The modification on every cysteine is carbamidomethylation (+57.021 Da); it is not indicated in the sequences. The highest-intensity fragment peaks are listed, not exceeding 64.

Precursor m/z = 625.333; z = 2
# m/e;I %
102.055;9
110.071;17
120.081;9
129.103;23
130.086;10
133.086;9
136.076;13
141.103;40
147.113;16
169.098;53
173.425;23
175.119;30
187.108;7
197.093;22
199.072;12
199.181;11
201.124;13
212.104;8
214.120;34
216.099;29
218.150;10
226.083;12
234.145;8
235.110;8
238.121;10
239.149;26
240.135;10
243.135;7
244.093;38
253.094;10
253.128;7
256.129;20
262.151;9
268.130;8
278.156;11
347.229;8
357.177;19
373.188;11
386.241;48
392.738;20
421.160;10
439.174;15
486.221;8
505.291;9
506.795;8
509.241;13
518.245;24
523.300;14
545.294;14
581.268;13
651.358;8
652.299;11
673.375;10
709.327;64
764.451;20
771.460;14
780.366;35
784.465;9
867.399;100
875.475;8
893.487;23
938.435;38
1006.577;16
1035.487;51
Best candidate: NELEIQHPAAK
Conf.: 99%
Molecular formula: C54H88N16O18
Monoisotopic mass: 1248.6463 Da
Backbone bonds with an ion: 8 of 10
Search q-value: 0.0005
Protein: T-complex protein 1 subunit theta (CCT8, Q94K05)
Residues: 74-84
Organism: Arabidopsis thaliana
Neutral mass: 1248.651 Da
Peptide ends: one end was not made by the enzyme
Annotation: 147.113 is y1 | 218.150 is y2 | 386.241 is y4 | 523.300 is y5 | 262.151 is y5++ | 651.358 is y6 | 893.487 is y8 | 1006.577 is y9 | 244.093 is b2 | 357.177 is b3 | 486.221 is b4 | 129.103 is y1-H2O | 130.086 is y1-NH3 | 201.124 is y2-NH3 | 875.475 is y8-H2O | 226.083 is b2-H2O | 216.099 is a2 | 240.135 is int(PAA) | 102.055 is imm E | 110.071 is imm H

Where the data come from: The biological source of the sample is Arabidopsis thaliana. Sample details: strain: T87 cell line; material: cultured cells; genotype: stably expressing 3xFLAG-10xHis-NRPE1 and GFP; extract: anti-FLAG affinity purified Pol V complex; medium: JPL3 medium. Digest: trypsin. The measurements used Q Exactive as the mass spectrometer and HCD for fragmentation.